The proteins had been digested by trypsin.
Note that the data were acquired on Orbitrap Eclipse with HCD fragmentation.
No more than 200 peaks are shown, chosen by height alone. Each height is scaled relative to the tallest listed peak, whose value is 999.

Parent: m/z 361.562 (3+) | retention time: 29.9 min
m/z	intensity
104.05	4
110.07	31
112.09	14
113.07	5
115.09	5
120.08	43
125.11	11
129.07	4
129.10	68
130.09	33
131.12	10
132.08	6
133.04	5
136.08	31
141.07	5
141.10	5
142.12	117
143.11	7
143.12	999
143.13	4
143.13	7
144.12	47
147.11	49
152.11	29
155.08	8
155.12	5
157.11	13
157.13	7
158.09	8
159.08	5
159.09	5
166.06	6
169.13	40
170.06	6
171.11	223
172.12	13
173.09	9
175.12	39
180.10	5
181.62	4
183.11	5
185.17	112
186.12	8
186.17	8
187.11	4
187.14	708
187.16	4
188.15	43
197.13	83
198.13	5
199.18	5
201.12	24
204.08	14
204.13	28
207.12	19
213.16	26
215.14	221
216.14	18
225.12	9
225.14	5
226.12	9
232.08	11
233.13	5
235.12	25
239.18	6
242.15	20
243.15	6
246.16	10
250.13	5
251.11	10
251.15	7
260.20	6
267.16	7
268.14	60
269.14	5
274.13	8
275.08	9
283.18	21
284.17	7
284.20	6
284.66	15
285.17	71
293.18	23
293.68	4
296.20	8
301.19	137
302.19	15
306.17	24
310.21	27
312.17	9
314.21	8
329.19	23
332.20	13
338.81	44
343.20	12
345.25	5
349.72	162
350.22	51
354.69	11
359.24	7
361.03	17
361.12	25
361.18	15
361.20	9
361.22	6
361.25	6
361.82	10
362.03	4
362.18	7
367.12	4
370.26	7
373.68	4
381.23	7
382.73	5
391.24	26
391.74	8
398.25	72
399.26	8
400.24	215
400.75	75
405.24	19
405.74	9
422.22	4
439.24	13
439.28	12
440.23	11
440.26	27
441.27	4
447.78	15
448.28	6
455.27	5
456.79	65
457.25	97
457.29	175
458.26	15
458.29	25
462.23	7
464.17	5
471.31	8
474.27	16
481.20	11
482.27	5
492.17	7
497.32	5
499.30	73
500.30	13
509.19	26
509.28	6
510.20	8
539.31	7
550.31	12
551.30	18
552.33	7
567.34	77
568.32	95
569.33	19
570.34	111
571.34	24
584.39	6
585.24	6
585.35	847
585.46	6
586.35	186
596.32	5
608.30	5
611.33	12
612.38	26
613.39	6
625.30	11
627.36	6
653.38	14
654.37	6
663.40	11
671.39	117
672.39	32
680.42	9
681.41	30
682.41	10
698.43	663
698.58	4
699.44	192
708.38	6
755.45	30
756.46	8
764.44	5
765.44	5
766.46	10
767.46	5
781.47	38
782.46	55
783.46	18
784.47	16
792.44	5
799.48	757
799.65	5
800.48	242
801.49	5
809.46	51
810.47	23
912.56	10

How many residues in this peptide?
A total of 10 residues.

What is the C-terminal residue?
Lysine [K].

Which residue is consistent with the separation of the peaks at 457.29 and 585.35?
For a gap of 128.06, the match is glutamine (Q), with residue mass 128.06.

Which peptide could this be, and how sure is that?
AVITIQRPGK (secure)

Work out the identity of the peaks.
147.11: y1, 204.13: y2, 301.19: y3, 457.29: y4, 585.35: y5, 293.18: y5++, 698.43: y6, 349.72: y6++, 799.48: y7, 400.24: y7++, 912.56: y8, 456.79: y8++, 171.11: b2, 284.20: b3, 129.10: y1-H2O, 130.09: y1-NH3, 186.12: y2-H2O, 187.11: y2-NH3, 283.18: y3-H2O, 439.28: y4-H2O, 440.26: y4-NH3, 568.32: y5-NH3, 284.66: y5-NH3++, 681.41: y6-NH3, 781.47: y7-H2O, 782.46: y7-NH3, 391.24: y7-H2O++, 447.78: y8-H2O++, 497.32: y9-H2O++, 143.12: a2, 155.08: internal PG, 185.17: internal VI-CO, 187.14: internal IT-CO, 197.13: internal IT-H2O, 213.16: internal VI, 215.14: internal IT, 242.15: internal IQ, 285.17: internal QR, 296.20: internal VIT-H2O, 314.21: internal VIT, 343.20: internal TIQ, 398.25: internal IQR, 439.24: internal QRPG, 499.30: internal TIQR, 112.09: R-NH3 immonium, 144.12: a2 M+1, 172.12: b2 M+1, 186.17: internal VI-CO M+1, 188.15: internal IT-CO M+1, 198.13: internal IT-H2O M+1, 216.14: internal IT M+1, 293.68: y5++ M+1, 302.19: y3 M+1, 350.22: y6++ M+1, 399.26: internal IQR M+1, 400.75: y7++ M+1, 441.27: y4-NH3 M+1, 448.28: y8-H2O++ M+1, 458.29: y4 M+1, 500.30: internal TIQR M+1, 569.33: y5-NH3 M+1, 586.35: y5 M+1, 682.41: y6-NH3 M+1, 699.44: y6 M+1, 783.46: y7-NH3 M+1, 800.48: y7 M+1, 801.49: y7 M+2